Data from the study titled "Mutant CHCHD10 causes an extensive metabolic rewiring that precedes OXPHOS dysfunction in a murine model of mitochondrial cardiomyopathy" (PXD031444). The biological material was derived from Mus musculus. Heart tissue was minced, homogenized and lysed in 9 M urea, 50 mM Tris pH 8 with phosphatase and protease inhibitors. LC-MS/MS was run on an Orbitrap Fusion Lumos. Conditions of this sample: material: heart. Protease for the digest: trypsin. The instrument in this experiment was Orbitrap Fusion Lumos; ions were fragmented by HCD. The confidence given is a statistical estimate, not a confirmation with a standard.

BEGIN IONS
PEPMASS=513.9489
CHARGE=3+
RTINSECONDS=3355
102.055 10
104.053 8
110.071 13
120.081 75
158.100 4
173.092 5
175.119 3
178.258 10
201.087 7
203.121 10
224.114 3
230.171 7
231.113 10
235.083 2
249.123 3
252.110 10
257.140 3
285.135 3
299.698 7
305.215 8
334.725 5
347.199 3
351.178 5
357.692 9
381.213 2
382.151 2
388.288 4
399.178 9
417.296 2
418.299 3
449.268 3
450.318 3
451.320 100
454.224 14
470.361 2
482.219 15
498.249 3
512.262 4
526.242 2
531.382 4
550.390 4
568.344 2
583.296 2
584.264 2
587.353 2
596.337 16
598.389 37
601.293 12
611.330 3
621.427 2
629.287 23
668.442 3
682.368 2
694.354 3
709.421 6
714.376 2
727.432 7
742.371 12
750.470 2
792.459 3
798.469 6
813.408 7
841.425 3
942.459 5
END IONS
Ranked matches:
#1 MVNHFIAEFK(tmtpro) (0.99)
Modified residues: a TMTpro tag on K10 | Chemical formula: C66[13C]7H111N15[15N]2O17S | Matched intensity: 78% | Bonds covered: 7 of 9 | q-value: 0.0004 | Order not shown by the fragments: M1-V2, N3-H4
Matched peaks: 451.320 y1, 120.081 imm F, 598.389 y2, 629.287 b5, 482.219 b4, 454.224 a4, 110.071 imm H, 601.293 a5, 742.371 b6, 102.055 imm E, 203.121 a2, 252.110 int NH, 231.113 b2, 399.178 int NHF, 305.215 tag ion, 104.053 imm M, 201.087 int AE, 813.408 b7, 727.432 y3, 299.698 y2 2+, 709.421 y3-H2O, 798.469 y4, 942.459 b8, 351.178 int VNH, 173.092 int AE-CO, 512.262 int NHFI, 285.135 int HF, 498.249 int VNHF, 224.114 int NH-CO, 257.140 int HF-CO, 714.376 a6